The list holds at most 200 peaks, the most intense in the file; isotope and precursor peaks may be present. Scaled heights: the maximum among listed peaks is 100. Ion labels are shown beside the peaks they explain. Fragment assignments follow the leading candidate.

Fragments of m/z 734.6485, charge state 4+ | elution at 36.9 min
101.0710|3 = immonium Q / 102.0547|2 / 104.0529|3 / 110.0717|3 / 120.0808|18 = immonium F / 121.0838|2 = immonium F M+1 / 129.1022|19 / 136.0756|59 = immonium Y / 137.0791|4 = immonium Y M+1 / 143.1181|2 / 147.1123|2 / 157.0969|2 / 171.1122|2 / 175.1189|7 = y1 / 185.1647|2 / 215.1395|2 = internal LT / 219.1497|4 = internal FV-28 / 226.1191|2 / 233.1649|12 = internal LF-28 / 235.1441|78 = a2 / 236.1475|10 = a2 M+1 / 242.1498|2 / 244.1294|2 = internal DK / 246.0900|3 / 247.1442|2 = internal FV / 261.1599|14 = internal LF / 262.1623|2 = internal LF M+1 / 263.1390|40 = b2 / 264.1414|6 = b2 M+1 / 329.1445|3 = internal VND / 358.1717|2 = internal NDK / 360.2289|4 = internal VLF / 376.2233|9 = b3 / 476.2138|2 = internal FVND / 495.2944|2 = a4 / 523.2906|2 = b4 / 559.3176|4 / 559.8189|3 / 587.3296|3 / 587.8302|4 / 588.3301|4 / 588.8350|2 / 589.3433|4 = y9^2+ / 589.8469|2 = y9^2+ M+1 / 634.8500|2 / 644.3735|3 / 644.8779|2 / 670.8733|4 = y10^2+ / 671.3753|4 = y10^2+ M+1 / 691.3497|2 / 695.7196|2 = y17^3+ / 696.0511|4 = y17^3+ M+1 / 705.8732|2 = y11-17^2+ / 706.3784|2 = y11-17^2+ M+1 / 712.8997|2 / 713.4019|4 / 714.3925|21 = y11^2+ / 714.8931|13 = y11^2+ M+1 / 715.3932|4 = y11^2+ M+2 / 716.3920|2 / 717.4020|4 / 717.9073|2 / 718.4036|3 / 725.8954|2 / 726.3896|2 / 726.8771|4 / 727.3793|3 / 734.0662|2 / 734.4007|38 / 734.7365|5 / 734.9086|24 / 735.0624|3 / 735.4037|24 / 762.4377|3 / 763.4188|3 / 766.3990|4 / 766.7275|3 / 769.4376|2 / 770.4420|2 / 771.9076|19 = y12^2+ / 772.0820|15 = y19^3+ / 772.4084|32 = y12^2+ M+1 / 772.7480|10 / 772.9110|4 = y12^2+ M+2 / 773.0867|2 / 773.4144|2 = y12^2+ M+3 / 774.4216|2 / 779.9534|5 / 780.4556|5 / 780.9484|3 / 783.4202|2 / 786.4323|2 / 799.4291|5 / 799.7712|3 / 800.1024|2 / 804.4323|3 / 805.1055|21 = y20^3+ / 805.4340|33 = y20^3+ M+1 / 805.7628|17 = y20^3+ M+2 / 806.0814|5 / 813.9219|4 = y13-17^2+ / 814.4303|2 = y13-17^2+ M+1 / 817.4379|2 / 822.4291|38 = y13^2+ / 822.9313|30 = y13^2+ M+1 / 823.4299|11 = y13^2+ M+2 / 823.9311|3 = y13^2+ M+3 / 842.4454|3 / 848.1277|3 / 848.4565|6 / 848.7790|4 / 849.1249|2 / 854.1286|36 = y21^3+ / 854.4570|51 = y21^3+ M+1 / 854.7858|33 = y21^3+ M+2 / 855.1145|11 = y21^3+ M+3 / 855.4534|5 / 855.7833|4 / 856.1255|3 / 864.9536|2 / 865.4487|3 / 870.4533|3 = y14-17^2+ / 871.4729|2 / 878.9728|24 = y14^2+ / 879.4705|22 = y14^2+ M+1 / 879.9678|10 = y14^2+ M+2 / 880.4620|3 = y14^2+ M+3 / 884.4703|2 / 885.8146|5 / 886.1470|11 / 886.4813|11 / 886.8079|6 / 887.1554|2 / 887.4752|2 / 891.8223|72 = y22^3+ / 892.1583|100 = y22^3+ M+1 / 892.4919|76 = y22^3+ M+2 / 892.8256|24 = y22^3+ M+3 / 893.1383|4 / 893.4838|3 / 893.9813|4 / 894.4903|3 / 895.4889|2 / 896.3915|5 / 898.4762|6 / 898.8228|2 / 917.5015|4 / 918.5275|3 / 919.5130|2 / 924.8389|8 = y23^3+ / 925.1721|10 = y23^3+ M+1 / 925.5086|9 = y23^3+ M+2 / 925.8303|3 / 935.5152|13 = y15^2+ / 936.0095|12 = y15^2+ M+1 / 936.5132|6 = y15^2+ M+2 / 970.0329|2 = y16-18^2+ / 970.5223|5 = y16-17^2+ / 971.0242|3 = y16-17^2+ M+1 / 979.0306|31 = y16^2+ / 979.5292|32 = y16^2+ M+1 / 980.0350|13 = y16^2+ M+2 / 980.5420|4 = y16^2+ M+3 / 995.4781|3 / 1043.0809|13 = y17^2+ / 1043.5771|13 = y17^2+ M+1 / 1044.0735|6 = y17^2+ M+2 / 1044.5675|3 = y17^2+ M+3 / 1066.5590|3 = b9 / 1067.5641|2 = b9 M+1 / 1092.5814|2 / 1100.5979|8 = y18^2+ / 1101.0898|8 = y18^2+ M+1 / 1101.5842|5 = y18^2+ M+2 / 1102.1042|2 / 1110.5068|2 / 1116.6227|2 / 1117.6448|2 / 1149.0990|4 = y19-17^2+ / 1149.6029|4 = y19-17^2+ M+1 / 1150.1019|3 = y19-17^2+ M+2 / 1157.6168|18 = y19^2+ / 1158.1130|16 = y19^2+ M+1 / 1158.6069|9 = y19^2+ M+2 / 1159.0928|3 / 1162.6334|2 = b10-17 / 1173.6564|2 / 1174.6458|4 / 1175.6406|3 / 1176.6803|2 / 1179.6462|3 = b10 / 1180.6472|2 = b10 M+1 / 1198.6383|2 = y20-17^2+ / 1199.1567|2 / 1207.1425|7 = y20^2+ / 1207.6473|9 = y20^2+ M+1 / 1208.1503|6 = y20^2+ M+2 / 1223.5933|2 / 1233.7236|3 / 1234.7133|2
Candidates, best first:
1. YVLFVNDKSLLTDSYSQYLRNKIR (0.99)
Bond coverage: 16 of 23 | Protein match: GTPase Der (der, B2UMV5) | Neutral mass: 2934.565 Da | Stretches of unproven order: S16-I23
Probably mixed in: AGLQDENRPIGSFLFLGPTGVGKTELSK, charge 4, m/z 733.65; its peaks: y1 147.1123, b3 242.1498, y7 762.4377, y9 918.5275, y11 1116.6227, y12 1173.6564

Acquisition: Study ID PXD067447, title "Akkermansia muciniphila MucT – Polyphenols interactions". The material is from Akkermansia muciniphila ATCC BAA-835. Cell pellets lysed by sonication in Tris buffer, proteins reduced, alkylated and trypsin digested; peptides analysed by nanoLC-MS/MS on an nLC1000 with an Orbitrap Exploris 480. Experimental condition: strain: MucT (ATCC BAA-835); material: cells; medium: basal medium; treatment: vehicle control; time: 12 h. The digest was prepared with trypsin. Instrument used: Orbitrap Exploris 480. Fragmentation used: HCD.